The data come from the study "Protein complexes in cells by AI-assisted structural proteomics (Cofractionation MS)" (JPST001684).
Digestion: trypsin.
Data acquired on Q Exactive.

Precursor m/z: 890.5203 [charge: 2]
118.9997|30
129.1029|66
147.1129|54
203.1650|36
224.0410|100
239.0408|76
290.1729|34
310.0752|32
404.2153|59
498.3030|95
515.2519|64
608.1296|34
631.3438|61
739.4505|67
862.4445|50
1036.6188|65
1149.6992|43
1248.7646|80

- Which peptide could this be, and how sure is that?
  RLLDLGAPSIIVQNE[Methyl]K
Confidence in the match: 0.90

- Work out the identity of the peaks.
  498.3030 = b(4), 1248.7646 = b(12), 739.4505 = b(7), 129.1029 = y(1)-H2O, 1036.6188 = b(10), 515.2519 = y(4)-NH3, 631.3438 = y(5), 404.2153 = y(3), 147.1129 = y(1), 1149.6992 = b(11), 290.1729 = y(2)

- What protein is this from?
  DNA-directed RNA polymerase subunit beta' (rpoC, P37871), residues 270 to 285.

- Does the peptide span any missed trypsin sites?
  The count is 1, after R1.